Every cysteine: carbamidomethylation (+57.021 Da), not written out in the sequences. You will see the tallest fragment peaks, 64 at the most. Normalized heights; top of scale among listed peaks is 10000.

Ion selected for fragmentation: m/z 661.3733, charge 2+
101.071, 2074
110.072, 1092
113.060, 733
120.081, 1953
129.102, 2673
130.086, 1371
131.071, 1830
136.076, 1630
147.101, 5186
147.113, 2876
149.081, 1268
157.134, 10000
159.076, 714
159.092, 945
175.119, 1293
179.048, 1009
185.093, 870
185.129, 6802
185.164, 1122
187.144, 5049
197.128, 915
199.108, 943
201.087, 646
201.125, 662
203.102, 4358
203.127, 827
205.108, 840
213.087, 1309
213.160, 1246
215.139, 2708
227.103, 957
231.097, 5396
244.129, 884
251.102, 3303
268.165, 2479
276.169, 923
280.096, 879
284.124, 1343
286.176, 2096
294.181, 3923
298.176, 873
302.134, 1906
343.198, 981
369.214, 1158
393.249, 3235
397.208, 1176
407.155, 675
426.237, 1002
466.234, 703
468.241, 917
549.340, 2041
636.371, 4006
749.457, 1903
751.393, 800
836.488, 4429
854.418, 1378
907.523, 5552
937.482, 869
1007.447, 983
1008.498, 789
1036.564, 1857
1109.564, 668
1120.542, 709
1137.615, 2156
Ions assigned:
  120.081 imm F
  129.102 y(1)-H2O
  130.086 y(1)-NH3
  147.113 y(1)
  157.134 a(2)
  159.076 int(AS)
  185.129 b(2)
  187.144 int(LT-CO)
  197.128 int(LT-H2O)
  201.087 int(EA)
  201.125 int(SL)
  203.102 int(TE-CO)
  213.087 int(TE-H2O)
  215.139 int(LT)
  231.097 int(TE)
  244.129 int(SGV)
  268.165 b(3)-H2O
  276.169 y(2)-H2O
  284.124 int(TEA-H2O)
  286.176 b(3)
  294.181 y(2)
  302.134 int(TEA)
  343.198 int(SGVV)
  393.249 y(3)
  397.208 b(4)-H2O
  468.241 b(5)-H2O
  549.340 y(5)
  636.371 y(6)
  749.457 y(7)
  836.488 y(8)
  907.523 y(9)
  1036.564 y(10)
  1137.615 y(11)
Candidate: ALTEASLSGVVFK
Est. probability: 99%
Chemical formula: C60H100N14O19 | Precursor error: +2.4 ppm | Intensity explained: 70% | Cleavages seen: 10 of 12 | Protein: Calponin-homology (CH) domain-containing protein (CHLRE_17g704300v5, A0A2K3CP55) | Residues: 2649-2661 | Organism: Chlamydomonas reinhardtii | Precursor neutral mass: 1320.732 Da | Residues whose order the peaks leave open: A1-L2, G9-V10

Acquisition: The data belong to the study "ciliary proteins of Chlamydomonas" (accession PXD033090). Sample source (organism): Chlamydomonas reinhardtii. The study asks how different transition zone proteins control the protein composition of cilia in Chlamydomonas reinhardtii. Cilia were isolated from wild type and three transition zone mutants (tctn1, cep290, nphp4) and profiled by label-free proteomics. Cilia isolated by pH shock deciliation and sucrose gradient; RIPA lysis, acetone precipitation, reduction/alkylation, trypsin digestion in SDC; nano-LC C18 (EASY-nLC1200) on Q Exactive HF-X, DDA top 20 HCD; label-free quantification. Experimental condition: strain: 21gr (CC-1690, mt+); genotype: wild type; material: cilia. Proteins were cut into peptides with trypsin. The data were collected using HCD fragmentation.